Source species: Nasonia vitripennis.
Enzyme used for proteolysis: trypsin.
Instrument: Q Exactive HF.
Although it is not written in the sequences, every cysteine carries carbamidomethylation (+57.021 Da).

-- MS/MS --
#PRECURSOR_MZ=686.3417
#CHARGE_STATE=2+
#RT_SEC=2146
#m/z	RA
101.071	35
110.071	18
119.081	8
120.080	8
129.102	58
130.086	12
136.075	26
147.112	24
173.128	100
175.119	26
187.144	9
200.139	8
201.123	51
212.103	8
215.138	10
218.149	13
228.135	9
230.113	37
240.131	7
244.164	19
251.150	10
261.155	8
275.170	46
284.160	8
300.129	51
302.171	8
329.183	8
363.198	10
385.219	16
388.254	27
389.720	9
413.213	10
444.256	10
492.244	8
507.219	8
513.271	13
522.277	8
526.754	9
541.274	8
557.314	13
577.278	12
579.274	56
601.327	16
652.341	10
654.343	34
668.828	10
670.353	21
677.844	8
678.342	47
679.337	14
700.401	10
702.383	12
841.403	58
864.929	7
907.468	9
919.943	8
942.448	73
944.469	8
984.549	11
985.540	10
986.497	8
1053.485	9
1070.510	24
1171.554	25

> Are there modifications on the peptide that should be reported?
No modification to report.

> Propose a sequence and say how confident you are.
SLTQTYVSETSR (confidence 99%)

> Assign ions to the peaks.
y1	175.119
y3	363.198
y4	492.244
y5	579.274
y6	678.342
y7	841.403
y8	942.448
y9	1070.510
y10	1171.554
b2	201.123
b3	302.171
y9-NH3	1053.485
y9-H2O^2+	526.754
y10-H2O^2+	577.278
b3-H2O	284.160
b5-H2O	513.271
a2	173.128
internal-LT-CO	187.144
internal-TQ-H2O	212.103
internal-LT	215.138
internal-TQ	230.113
immonium Q	101.071
immonium Y	136.075

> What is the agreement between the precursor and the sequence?
Since the calculated m/z is 686.3412, the error works out to +0.8 ppm.